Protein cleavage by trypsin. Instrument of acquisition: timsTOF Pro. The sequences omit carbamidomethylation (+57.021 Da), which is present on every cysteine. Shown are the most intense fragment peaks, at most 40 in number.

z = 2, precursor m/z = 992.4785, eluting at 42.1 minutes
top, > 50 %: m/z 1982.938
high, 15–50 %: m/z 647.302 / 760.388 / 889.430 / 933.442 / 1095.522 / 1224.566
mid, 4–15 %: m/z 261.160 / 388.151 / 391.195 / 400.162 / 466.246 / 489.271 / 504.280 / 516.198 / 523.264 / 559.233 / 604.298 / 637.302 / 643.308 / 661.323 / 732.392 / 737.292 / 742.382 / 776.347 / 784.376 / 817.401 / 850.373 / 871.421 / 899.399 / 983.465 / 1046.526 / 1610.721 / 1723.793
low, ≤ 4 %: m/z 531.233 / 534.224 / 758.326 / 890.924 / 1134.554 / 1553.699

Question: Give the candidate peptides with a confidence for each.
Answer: FLIDN(deam)GVEPVDFNGYGAR [confident, 99%]

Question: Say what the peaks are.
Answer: {"1095.522": "y10", "1224.566": "y11", "889.430": "b8", "760.388": "b7", "899.399": "y8", "983.465": "p-18(2+)", "732.392": "a7", "489.271": "b4", "742.382": "b7-18", "523.264": "y5", "661.323": "b6", "604.298": "b5", "261.160": "b2", "1723.793": "y16", "637.302": "y6", "784.376": "y7", "643.308": "b6-18", "1610.721": "y15", "871.421": "b8-18", "466.246": "y4"}

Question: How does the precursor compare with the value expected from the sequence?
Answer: m/z (calc) = 992.4760; error = +2.5 ppm.

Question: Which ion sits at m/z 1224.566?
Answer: The signal at m/z 1224.566 corresponds to y11, namely the last 11 residues (EPVDFNGYGAR), charge 1+.

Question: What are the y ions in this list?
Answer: y4, y5, y6, y7, y8, y10, y11, y15 and y16.